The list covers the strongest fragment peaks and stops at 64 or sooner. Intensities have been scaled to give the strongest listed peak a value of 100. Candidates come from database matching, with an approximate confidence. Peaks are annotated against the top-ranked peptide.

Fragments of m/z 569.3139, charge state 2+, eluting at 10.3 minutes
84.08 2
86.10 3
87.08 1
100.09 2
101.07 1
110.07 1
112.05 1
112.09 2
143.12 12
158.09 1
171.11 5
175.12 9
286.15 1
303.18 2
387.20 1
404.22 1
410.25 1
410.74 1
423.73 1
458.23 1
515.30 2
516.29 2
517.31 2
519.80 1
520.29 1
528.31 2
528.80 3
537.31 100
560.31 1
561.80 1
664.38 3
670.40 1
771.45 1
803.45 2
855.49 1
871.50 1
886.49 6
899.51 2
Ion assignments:
* 86.10 = imm L/I
* 101.07 = imm Q
* 112.09 = imm R-NH3
* 143.12 = a2
* 158.09 = y1-NH3
* 171.11 = b2
* 175.12 = y1
* 286.15 = y2-NH3
* 303.18 = y2
* 387.20 = y3-NH3
* 404.22 = y3
* 410.74 = y6++
* 517.31 = y4
* 537.31 = p-CH4SO++
* 560.31 = p-H2O++
* 664.38 = y5
* 670.40 = b6-CH4SO
* 771.45 = b7-CH4SO
* 803.45 = y6-NH3
* 899.51 = b8-CH4SO
Candidate peptides:
#1 AVM[+15.9949]RFLTQR (0.99)
PTMs: oxidation on M3
Matched intensity: 83%
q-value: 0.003
Precursor neutral mass: 1136.613 Da

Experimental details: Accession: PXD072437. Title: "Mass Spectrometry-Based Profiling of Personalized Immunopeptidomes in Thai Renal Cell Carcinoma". The sample is from Homo sapiens. No protease digestion was performed before the peptides were measured. Acquisition was done on Q Exactive HF.